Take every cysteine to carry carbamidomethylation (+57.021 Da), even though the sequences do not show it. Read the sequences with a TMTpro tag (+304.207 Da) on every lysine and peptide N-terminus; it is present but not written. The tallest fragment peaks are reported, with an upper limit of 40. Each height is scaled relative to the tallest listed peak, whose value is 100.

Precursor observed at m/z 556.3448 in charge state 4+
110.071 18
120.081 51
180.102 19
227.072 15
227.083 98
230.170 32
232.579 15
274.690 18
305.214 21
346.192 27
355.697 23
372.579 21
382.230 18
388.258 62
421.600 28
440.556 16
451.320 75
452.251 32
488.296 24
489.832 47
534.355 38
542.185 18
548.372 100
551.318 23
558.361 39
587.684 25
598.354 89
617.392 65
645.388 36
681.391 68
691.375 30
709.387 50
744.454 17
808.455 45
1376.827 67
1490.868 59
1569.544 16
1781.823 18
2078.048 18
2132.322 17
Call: LKQHFNNALPK
Estimated confidence: 0.99
Other possibilities: none
Calculated monoisotopic mass: 2221.3517 Da
Intensity explained: 36%
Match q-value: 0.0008
Neutral mass: 2221.350 Da
Order not fixed by the main ion series: L1-Q3, A8-L9
Assignments:
110.071 18 = Imm-H
120.081 51 = Imm-F
180.102 19 = ?
227.072 15 = ?
227.083 98 = ?
230.170 32 = ?
232.579 15 = ?
274.690 18 = y2²⁺
305.214 21 = whole tag
346.192 27 = ?
355.697 23 = ?
372.579 21 = b4³⁺
382.230 18 = ?
388.258 62 = ?
421.600 28 = b5³⁺
440.556 16 = ?
451.320 75 = y1
452.251 32 = ?
488.296 24 = ?
489.832 47 = b3²⁺
534.355 38 = ?
542.185 18 = ?
548.372 100 = y2
551.318 23 = ?
558.361 39 = b4²⁺
587.684 25 = ?
598.354 89 = ?
617.392 65 = ?
645.388 36 = ?
681.391 68 = ?
691.375 30 = ?
709.387 50 = ?
744.454 17 = ?
808.455 45 = ?
1376.827 67 = b6
1490.868 59 = b7
1569.544 16 = ?
1781.823 18 = ?
2078.048 18 = ?
2132.322 17 = ?

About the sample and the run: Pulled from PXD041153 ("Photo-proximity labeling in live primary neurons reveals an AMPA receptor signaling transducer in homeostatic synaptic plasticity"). The origin of the sample is Rattus norvegicus. Experimental condition: material: primary neurons. Enzymatic digestion was performed using trypsin. Instrument of acquisition: Orbitrap Exploris 480. Charge deconvolution was applied to those fragments whose charge was readable.